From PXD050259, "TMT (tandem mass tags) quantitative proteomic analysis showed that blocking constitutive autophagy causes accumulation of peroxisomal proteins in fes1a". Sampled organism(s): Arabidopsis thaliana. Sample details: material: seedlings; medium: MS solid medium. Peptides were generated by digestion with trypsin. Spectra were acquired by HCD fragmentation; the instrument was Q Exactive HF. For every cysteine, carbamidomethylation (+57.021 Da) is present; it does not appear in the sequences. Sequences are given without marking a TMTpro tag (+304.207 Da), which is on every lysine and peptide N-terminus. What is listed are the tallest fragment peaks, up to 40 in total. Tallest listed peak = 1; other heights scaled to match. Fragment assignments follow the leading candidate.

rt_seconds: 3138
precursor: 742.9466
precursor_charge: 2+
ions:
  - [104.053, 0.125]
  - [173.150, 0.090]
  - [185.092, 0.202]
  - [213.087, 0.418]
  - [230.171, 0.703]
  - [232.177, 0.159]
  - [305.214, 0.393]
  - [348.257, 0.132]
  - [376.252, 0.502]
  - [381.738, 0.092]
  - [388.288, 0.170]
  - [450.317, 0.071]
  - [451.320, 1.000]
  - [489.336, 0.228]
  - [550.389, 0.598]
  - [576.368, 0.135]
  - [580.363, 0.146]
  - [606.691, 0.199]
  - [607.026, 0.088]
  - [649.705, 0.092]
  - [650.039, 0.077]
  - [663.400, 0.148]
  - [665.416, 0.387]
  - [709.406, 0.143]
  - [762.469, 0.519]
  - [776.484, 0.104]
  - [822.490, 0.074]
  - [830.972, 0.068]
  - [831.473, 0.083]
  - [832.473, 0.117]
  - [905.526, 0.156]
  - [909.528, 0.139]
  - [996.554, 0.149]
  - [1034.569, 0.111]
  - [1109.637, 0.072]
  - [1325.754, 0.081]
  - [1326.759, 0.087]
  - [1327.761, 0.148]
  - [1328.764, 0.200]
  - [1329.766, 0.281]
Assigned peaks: 451.320: y1 +K; 580.363: y2 +E; 709.406: y3 +E; 822.490: y4 +L; 909.528: y5 +S; 996.554: y6 +S; 1109.637: y7 +I; 376.252: b1 +A; 489.336: b2 +I; 576.368: b3 +S; 663.400: b4 +S; 776.484: b5 +L; 905.526: b6 +E; 1034.569: b7 +E; 348.257: a1; 305.214: cleaved tag
Sequence: AISSLEEK, very high, 99%
Modifications: only the fixed ones; Calculated monoisotopic mass: 1483.8743 Da; Precursor mass error: +2.9 ppm; Bonds covered: 7 of 7; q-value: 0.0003; Residues the ladder does not order: none